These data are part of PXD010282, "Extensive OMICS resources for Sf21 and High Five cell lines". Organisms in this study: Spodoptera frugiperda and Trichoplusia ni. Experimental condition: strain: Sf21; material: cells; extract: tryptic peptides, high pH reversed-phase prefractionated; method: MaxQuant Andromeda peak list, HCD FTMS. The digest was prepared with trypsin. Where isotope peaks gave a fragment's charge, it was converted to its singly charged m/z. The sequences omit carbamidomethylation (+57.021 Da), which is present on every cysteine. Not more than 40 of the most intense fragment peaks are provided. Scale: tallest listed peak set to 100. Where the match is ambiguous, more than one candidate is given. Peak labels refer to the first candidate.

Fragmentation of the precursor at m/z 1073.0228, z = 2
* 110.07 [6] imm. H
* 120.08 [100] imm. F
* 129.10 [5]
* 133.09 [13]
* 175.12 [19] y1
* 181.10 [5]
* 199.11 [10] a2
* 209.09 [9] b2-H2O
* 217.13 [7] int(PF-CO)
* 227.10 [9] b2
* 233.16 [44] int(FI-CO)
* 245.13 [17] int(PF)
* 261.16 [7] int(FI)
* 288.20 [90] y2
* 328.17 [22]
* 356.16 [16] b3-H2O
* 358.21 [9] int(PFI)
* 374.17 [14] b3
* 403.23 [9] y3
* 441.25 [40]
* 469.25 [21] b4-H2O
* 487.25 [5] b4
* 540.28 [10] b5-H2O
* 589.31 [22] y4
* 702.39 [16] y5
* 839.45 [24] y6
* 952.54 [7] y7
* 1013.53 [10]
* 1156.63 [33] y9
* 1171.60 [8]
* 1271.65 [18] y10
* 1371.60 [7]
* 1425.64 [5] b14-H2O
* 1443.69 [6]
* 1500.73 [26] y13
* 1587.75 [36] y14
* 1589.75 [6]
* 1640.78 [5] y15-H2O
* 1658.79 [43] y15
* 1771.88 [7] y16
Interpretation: EPFIASGGDDGFLHIWDLR (0.99)
PTMs: none
Chemical formula: C99H141N25O29
Calculated mass: 2144.0327 Da
Explained intensity: 84%
Cleavages seen: 14 of 18
Residues whose order the peaks leave open: E1-P2, G7-D9, G11-F12